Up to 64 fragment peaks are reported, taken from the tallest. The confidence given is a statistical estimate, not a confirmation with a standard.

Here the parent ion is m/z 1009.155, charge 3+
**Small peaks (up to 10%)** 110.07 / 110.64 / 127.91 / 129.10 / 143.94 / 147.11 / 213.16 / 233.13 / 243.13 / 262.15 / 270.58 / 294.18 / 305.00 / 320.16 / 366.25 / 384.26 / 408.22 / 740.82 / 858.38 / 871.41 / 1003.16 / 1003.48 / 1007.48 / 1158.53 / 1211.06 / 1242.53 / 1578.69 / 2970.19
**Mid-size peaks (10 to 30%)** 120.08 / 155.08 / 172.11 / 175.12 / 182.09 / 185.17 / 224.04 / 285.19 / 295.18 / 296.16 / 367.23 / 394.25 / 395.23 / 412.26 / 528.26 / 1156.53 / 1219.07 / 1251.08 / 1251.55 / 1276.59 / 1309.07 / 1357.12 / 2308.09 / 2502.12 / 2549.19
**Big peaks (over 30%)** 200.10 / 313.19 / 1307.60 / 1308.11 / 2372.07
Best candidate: QALVIEGSDVLANHFGM(ox)APGMLTEHESR
ID confidence: 0.90
Modifications: oxidation on M17
Chemical formula: C129H205N37O43S2
Calculated monoisotopic mass: 3024.4433 Da
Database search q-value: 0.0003
Organism: Bacillus subtilis
Precursor neutral mass: 3024.443 Da
Annotation: 110.07 (imm H), 120.08 (imm F), 155.08 (internal-PG), 172.11 (a2), 175.12 (y1), 182.09 (b2-H2O), 185.17 (internal-LV-CO), 200.10 (b2), 213.16 (internal-LV), 243.13 (internal-IE), 262.15 (y2), 285.19 (a3), 295.18 (b3-H2O), 296.16 (b3-NH3), 313.19 (b3), 384.26 (a4), 394.25 (b4-H2O), 395.23 (b4-NH3), 412.26 (b4), 528.26 (y4), 858.38 (y15^2+), 871.41 (y7), 1003.16 (prec-H2O^3+), 1003.48 (prec-NH3^3+), 1007.48 (y18^2+), 1156.53 (y10), 1219.07 (y23-CH4SO^2+), 1242.53 (y23-NH3^2+), 1251.08 (y23^2+), 1307.60 (y24^2+), 1357.12 (y25^2+), 1578.69 (y14), 2308.09 (y22-CH4SO), 2372.07 (y22)

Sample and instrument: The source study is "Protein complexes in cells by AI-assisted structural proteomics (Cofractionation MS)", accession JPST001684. The biological material was derived from Bacillus subtilis subsp. subtilis str. 168. Sample conditions: strain: 168. Protease: trypsin. The peptides were measured on Q Exactive.